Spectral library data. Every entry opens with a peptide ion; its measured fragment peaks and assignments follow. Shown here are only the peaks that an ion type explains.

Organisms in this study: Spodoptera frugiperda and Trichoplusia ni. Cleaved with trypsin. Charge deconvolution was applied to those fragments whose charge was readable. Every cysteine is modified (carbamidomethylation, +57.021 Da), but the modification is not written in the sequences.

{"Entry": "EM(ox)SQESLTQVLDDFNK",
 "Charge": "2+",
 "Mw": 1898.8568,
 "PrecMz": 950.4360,
 "ms2": [[213.085, 186, "b2-CH4SO"], [216.098, 247, "SQ internal"], [259.075, 845, "b2-H2O"], [261.156, 235, "y2"], [346.108, 186, "b3-H2O"], [408.229, 250, "y3"], [474.168, 292, "b4-H2O"], [523.253, 597, "y4"], [638.277, 354, "y5"], [751.363, 935, "y6"], [850.433, 347, "y7"], [978.490, 262, "y8"], [1079.535, 1000, "y9"], [1279.646, 830, "y11"], [1408.703, 301, "y12"], [1623.782, 338, "y14"]]}
Posterior probability: 99%

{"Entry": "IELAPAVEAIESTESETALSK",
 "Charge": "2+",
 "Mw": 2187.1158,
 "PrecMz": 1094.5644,
 "ms2": [[129.102, 50, "y1-H2O"], [141.101, 39, "AP-CO internal"], [169.098, 297, "AP internal"], [215.139, 298, "a2"], [234.146, 85, "y2"], [243.134, 1000, "b2"], [268.165, 282, "PAV internal"], [314.171, 78, "ELA internal"], [339.203, 64, "APAV internal"], [347.231, 73, "y3"], [356.220, 522, "b3"], [397.208, 310, "PAVE internal"], [468.246, 310, "PAVEA internal"], [519.317, 74, "y5"], [581.329, 74, "PAVEAI internal"], [735.392, 157, "y7"], [881.445, 65, "y17(2+)"], [965.469, 75, "y9"], [1052.514, 399, "y10"], [1181.555, 731, "y11"], [1294.645, 235, "y12"], [1365.674, 196, "y13"], [1494.713, 532, "y14"], [1593.773, 88, "y15"], [1647.788, 477, "y16-NH3"], [1761.874, 477, "y17"]]}
Posterior probability: 99%